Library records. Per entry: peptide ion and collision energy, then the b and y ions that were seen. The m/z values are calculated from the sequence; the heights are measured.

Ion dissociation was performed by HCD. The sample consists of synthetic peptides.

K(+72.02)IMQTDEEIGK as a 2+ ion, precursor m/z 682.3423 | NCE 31
147.113 ... 17 (y1)
204.134 ... 39 (y2)
288.155 ... 1 (y5++)
314.207 ... 56 (b2)
317.218 ... 18 (y3)
445.248 ... 15 (b3)
446.261 ... 11 (y4)
460.222 ... 2 (y8++)
524.237 ... 1 (b8++)
525.742 ... 2 (y9++)
573.307 ... 4 (b4)
575.304 ... 13 (y5)
674.354 ... 3 (b5)
690.330 ... 11 (y6)
789.381 ... 4 (b6)
791.378 ... 30 (y7)
918.424 ... 1 (b7)
919.437 ... 21 (y8)
1047.466 ... 2 (b8)
1050.477 ... 100 (y9)
1160.550 ... 1 (b9)
1163.561 ... 10 (y10)

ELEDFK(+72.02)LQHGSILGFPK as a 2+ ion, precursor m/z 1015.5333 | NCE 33
147.113 ... 14 (y1)
243.134 ... 9 (b2)
244.166 ... 100 (y2)
372.177 ... 2 (b3)
391.234 ... 8 (y3)
448.255 ... 18 (y4)
478.272 ... 1 (y9++)
487.203 ... 6 (b4)
561.340 ... 13 (y5)
598.843 ... 1 (y11++)
634.272 ... 5 (b5)
674.424 ... 3 (y6)
678.825 ... 2 (b11++)
698.901 ... 4 (y12++)
761.456 ... 4 (y7)
772.435 ... 6 (y13++)
818.477 ... 19 (y8)
829.949 ... 2 (y14++)
834.388 ... 7 (b6)
894.470 ... 3 (y15++)
947.472 ... 3 (b7)
951.012 ... 1 (y16++)
955.536 ... 25 (y9)
1075.531 ... 2 (b8)
1083.595 ... 12 (y10)
1196.679 ... 19 (y11)
1212.589 ... 5 (b9)
1269.611 ... 3 (b10)
1356.643 ... 8 (b11)
1396.795 ... 9 (y12)
1469.727 ... 5 (b12)
1543.863 ... 3 (y13)
1582.811 ... 5 (b13)
1639.833 ... 6 (b14)
1658.890 ... 3 (y14)
1786.901 ... 6 (b15)
1787.933 ... 9 (y15)

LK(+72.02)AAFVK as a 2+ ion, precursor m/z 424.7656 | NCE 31
147.113 ... 100 (y1)
246.181 ... 14 (y2)
314.207 ... 19 (b2)
368.224 ... 6 (y6++)
385.245 ... 8 (b3)
393.250 ... 11 (y3)
456.282 ... 7 (b4)
464.287 ... 12 (y4)
535.324 ... 61 (y5)
603.350 ... 6 (b5)
735.440 ... 53 (y6)

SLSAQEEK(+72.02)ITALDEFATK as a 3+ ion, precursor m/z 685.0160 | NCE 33
147.113 ... 15 (y1)
201.123 ... 44 (b2)
248.160 ... 20 (y2)
288.155 ... 14 (b3)
319.198 ... 20 (y3)
359.193 ... 5 (b4)
466.266 ... 21 (y4)
487.251 ... 5 (b5)
595.309 ... 25 (y5)
616.294 ... 9 (b6)
710.336 ... 61 (y6)
745.336 ... 26 (b7)
823.420 ... 68 (y7)
894.457 ... 56 (y8)
945.452 ... 20 (b8)
995.504 ... 100 (y9)
1058.536 ... 4 (b9)
1108.589 ... 22 (y10)
1308.705 ... 5 (y11)

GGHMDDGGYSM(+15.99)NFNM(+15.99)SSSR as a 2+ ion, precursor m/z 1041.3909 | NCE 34
175.119 ... 17 (y1)
252.109 ... 100 (b3)
262.151 ... 7 (y2)
349.183 ... 5 (y3)
383.150 ... 11 (b4)
436.215 ... 11 (y4)
498.177 ... 13 (b5)
613.203 ... 17 (b6)
727.246 ... 11 (b8)
890.310 ... 11 (b9)

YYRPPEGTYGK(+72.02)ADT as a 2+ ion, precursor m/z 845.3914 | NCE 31
120.066 ... 19 (y1)
235.092 ... 44 (y2)
306.130 ... 9 (y3)
327.134 ... 9 (b2)
482.730 ... 2 (b8++)
483.235 ... 100 (b3)
506.246 ... 13 (y4)
507.225 ... 3 (y9++)
564.261 ... 9 (b9++)
580.288 ... 4 (b4)
677.341 ... 3 (b5)
692.830 ... 54 (b11++)
728.349 ... 30 (b12++)
785.862 ... 2 (b13++)
806.383 ... 38 (b6)
827.378 ... 14 (y7)
863.405 ... 1 (b7)
964.452 ... 28 (b8)
1127.516 ... 90 (b9)
1184.537 ... 38 (b10)
1207.548 ... 52 (y11)
1363.649 ... 14 (y12)
1384.653 ... 39 (b11)
1455.690 ... 16 (b12)

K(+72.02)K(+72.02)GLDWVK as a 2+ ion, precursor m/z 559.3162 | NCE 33
147.113 ... 53 (y1)
246.181 ... 20 (y2)
401.239 ... 30 (b2)
432.261 ... 23 (y3)
436.729 ... 1 (b6++)
458.261 ... 14 (b3)
459.258 ... 4 (y7++)
486.263 ... 10 (b7++)
547.287 ... 11 (y4)
571.345 ... 7 (b4)
660.372 ... 6 (y5)
686.372 ... 23 (b5)
717.393 ... 100 (y6)
872.451 ... 10 (b6)
917.509 ... 36 (y7)
971.520 ... 3 (b7)

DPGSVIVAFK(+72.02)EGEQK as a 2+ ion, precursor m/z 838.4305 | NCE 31
147.113 ... 100 (y1)
213.087 ... 54 (b2)
270.108 ... 16 (b3)
275.171 ... 29 (y2)
357.140 ... 30 (b4)
404.214 ... 15 (y3)
456.209 ... 22 (b5)
461.235 ... 22 (y4)
469.235 ... 7 (y7++)
569.293 ... 41 (b6)
590.278 ... 39 (y5)
739.398 ... 1 (b8)
765.378 ... 4 (b14++)
886.467 ... 24 (b9)
937.463 ... 17 (y7)
1008.500 ... 41 (y8)
1107.568 ... 54 (y9)
1215.626 ... 2 (b11)
1220.652 ... 53 (y10)
1401.690 ... 2 (b13)
1463.774 ... 5 (y13)

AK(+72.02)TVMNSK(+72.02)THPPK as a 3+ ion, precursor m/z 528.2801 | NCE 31
147.113 ... 36 (y1)
171.113 ... 16 (y3++)
187.108 ... 2 (b3++)
239.642 ... 1 (y4++)
244.166 ... 41 (y2)
272.160 ... 78 (b2)
290.166 ... 2 (y5++)
302.162 ... 11 (b5++)
341.218 ... 100 (y3)
373.208 ... 19 (b3)
390.224 ... 1 (y6++)
433.740 ... 9 (y7++)
490.762 ... 12 (y8++)
556.282 ... 38 (y9++)
579.325 ... 14 (y5)
603.317 ... 3 (b5)
605.816 ... 10 (y10++)
656.340 ... 57 (y11++)
670.337 ... 6 (b11++)
717.360 ... 1 (b6)
756.398 ... 13 (y12++)
779.441 ... 15 (y6)
804.392 ... 5 (b7)
866.473 ... 17 (y7)
980.516 ... 28 (y8)
1111.556 ... 12 (y9)

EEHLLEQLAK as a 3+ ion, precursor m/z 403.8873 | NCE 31
147.113 ... 99 (y1)
166.121 ... 3 (y3++)
218.150 ... 100 (y2)
255.121 ... 2 (b4++)
311.663 ... 1 (b5++)
331.234 ... 59 (y3)
351.213 ... 2 (y6++)
376.185 ... 2 (b6++)
396.151 ... 18 (b3)
459.293 ... 35 (y4)
476.285 ... 6 (y8++)
509.235 ... 20 (b4)
540.806 ... 1 (y9++)
588.335 ... 24 (y5)
622.320 ... 8 (b5)
701.419 ... 7 (y6)
751.362 ... 8 (b6)
814.503 ... 3 (y7)
879.421 ... 2 (b7)
992.505 ... 1 (b8)